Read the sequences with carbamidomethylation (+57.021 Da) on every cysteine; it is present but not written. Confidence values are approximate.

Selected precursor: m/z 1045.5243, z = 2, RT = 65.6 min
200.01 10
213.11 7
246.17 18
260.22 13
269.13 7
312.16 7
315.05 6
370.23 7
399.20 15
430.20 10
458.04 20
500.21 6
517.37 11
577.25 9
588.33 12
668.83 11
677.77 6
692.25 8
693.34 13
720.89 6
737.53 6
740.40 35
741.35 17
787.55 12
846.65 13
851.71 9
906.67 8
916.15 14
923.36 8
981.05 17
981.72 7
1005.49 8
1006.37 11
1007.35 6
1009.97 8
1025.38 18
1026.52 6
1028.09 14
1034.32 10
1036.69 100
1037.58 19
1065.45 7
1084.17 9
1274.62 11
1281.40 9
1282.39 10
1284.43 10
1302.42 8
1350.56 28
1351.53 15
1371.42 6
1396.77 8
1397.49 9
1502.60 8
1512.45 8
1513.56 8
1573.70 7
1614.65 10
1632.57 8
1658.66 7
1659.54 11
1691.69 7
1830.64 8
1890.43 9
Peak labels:
| m/z | ion |
|---|---|
| 260.22 | y(2) |
| 517.37 | y(4) |
| 588.33 | y(5) |
| 1065.45 | y(9) |
| 1350.56 | y(12) |
| 1691.69 | y(15) |
| 846.65 | y(15)^2 |
| 981.05 | y(17)^2 |
| 399.20 | b(3) |
| 740.40 | b(6) |
| 1025.38 | b(9) |
| 1502.60 | b(13) |
| 1573.70 | b(14) |
| 787.55 | b(14)^2 |
| 500.21 | y(4)-17 |
| 1274.62 | a(11) |
| 1036.69 | precursor-18^2 |
| 741.35 | b(6) iso1 |
| 1026.52 | b(9) iso1 |
| 1351.53 | y(12) iso1 |
Assignment: ELRPEDGVENYSLAQEIK (0.99)
Mods: none
Molecular formula: C90H144N24O33
Precursor error: +0.6 ppm
Matched intensity: 47%
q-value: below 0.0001
Taxon: Filifactor alocis

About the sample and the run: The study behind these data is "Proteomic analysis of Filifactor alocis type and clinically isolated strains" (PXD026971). Derived from Filifactor alocis. Sample conditions: material: cells; medium: fastidious anaerobe agar; time: 3 days; extract: tryptic digest (PreOmics iST). The peptides result from digestion with trypsin. Fragmentation by HCD; spectra measured on Orbitrap Fusion. The fragment scans are low resolution (about ±0.5 m/z).